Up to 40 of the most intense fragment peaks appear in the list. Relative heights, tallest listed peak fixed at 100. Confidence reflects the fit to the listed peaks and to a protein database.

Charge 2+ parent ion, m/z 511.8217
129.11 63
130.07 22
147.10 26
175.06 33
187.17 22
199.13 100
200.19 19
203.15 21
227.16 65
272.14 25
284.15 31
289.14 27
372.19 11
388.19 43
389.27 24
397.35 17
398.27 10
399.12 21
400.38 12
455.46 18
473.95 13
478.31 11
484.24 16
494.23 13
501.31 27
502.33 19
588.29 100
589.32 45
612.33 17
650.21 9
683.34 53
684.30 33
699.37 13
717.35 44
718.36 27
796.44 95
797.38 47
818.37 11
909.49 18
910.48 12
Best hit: ILLAQSLHK
ID confidence: firm, 99%
Modifications: none
Monoisotopic mass: 1021.6284 Da
Error: +0.4 ppm
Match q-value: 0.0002
Observed mass: 1021.629 Da
Order not shown by the fragments: none
Ion assignments: y1 at 147.10; y2 at 284.15; y3 at 397.35; y4 at 484.24; y5 at 612.33; y6 at 683.34; y7 at 796.44; y8 at 909.49; y8(2+) at 455.46; b2 at 227.16; y1-18 at 129.11; a2 at 199.13; y7 isotope at 797.38; y8 isotope at 910.48

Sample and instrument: Sample source (organism): Xenopus laevis. Proteolysis: trypsin. These are HCD spectra acquired on Orbitrap Fusion. Fragment tolerance: 0.5 m/z.